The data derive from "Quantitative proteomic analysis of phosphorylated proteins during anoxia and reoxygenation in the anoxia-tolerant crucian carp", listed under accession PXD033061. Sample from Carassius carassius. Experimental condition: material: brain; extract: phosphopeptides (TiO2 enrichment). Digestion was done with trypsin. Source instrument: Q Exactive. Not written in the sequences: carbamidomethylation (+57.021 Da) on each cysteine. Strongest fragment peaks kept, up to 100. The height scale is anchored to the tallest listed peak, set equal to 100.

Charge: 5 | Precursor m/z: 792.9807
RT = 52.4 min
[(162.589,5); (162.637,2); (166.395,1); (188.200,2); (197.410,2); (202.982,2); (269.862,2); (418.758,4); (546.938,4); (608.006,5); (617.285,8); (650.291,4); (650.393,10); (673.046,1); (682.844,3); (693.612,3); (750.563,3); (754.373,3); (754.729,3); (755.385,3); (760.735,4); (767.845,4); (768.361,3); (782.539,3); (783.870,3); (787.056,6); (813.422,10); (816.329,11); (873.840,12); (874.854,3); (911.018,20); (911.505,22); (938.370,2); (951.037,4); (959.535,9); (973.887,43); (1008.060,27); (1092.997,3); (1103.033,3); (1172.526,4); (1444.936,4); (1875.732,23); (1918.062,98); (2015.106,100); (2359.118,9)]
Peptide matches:
- KGSEQSPVKDDDDDDDEAPPPVVAPRPQHTISVYTR: 0.60
Measured neutral mass: 3959.867 Da
Marked peaks: 2015.106 y18, 1918.062 y17, 973.887 b18++, 1008.060 y18++, 1875.732 b17, 911.018 y16++, 873.840 b16++, 816.329 b15++, 959.535 y17++, 617.285 b6, 938.370 b17++